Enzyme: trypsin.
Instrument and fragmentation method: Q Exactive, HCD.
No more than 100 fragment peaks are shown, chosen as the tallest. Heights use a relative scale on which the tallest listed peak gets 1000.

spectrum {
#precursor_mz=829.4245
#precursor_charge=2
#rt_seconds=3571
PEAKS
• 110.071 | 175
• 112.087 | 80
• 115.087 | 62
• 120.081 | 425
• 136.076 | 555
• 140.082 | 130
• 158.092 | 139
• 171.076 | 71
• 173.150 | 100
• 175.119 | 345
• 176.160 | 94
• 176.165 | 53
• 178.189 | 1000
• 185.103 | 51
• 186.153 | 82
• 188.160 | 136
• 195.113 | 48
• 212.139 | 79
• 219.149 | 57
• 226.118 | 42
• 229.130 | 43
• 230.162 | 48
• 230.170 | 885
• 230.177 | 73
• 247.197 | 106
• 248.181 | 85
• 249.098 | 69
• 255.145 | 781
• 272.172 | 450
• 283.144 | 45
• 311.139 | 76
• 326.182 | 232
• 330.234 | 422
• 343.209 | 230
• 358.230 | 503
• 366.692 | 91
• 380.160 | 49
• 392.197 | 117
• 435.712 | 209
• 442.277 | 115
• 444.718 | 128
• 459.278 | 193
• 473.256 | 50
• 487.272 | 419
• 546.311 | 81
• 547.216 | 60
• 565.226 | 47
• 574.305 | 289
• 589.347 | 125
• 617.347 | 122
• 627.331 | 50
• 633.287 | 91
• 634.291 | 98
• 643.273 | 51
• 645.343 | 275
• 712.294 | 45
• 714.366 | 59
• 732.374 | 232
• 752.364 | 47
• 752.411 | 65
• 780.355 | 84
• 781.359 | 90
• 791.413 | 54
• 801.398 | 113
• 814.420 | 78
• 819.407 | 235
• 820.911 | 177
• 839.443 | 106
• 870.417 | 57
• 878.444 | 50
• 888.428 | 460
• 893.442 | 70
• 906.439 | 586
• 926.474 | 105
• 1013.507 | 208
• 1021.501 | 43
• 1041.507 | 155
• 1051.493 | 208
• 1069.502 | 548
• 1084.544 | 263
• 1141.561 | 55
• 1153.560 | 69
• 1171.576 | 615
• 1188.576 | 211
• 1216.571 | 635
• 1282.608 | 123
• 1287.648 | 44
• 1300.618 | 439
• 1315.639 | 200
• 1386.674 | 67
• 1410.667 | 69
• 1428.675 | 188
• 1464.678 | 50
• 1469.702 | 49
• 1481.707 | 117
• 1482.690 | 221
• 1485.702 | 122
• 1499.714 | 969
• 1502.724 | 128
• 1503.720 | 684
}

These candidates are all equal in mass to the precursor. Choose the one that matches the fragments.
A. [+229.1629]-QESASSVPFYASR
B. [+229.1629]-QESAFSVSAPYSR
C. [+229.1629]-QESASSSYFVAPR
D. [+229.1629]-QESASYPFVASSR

C, which is [+229.1629]-QESASSSYFVAPR.

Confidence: confident
Assigned peaks:
immonium R-17	112.087
immonium F	120.081
immonium Y	136.076
y1-17	158.092
y1	175.119
tag ion	230.170
y2-17	255.145
y2	272.172
int YF-28	283.144
int YF	311.139
y3-17	326.182
a1	330.234
y3	343.209
b1	358.230
y4	442.277
a2	459.278
b2	487.272
a3	546.311
b3	574.305
y5	589.347
a4	617.347
b4-18	627.331
b4	645.343
b5-18	714.366
b5	732.374
y6	752.411
a6	791.413
b6-18	801.398
b6	819.407
parent-17^2	820.911
y7	839.443
a7	878.444
b7-18	888.428
b7	906.439
y8	926.474
y9	1013.507
a8	1041.507
b8-18	1051.493
b8	1069.502
y10	1084.544
y11-18	1153.560
y11	1171.576
a9	1188.576
b9	1216.571
y12-18	1282.608
a10	1287.648
y12	1300.618
b10	1315.639
b11	1386.674